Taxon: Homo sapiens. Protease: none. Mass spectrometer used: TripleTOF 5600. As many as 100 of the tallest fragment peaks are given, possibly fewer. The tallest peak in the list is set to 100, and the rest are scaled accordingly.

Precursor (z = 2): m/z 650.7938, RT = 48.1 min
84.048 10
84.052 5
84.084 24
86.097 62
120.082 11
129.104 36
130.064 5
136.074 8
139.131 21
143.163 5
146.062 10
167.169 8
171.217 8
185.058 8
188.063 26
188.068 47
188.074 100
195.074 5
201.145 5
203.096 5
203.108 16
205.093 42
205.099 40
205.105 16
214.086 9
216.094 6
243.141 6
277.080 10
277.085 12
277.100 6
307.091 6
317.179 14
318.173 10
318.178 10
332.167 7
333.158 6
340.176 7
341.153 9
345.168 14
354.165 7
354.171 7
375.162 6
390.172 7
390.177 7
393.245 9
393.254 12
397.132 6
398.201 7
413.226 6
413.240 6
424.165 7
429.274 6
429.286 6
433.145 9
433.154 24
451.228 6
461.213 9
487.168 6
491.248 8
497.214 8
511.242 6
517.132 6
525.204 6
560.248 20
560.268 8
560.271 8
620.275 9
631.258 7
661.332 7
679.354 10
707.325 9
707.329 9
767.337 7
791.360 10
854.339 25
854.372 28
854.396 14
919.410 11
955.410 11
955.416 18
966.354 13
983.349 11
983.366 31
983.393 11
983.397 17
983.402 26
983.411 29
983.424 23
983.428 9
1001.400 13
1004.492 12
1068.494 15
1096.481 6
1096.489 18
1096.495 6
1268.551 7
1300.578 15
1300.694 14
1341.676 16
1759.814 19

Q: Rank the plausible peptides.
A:
#1 SEKNTFM[+15.9949]EIW, probability 99%

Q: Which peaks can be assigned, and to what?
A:
mz,ion
86.097,Imm-L/I
120.082,Imm-F
205.099,y1
317.179,a3
318.178,y2
345.168,b6-H2O²⁺
354.171,b6²⁺
560.268,b5
707.329,b6
854.372,b7
919.410,b8-CH4SO
955.416,a8
983.411,b8
1068.494,a9
1096.495,b9
1300.578,prec

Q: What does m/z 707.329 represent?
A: What appears at m/z 707.329 is b6, namely the first 6 residues (SEKNTF), charge 1+.

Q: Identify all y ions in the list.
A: y1 and y2.

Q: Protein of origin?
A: Adenosine deaminase 2 (ADA2, Q9NZK5), residues 488 to 497.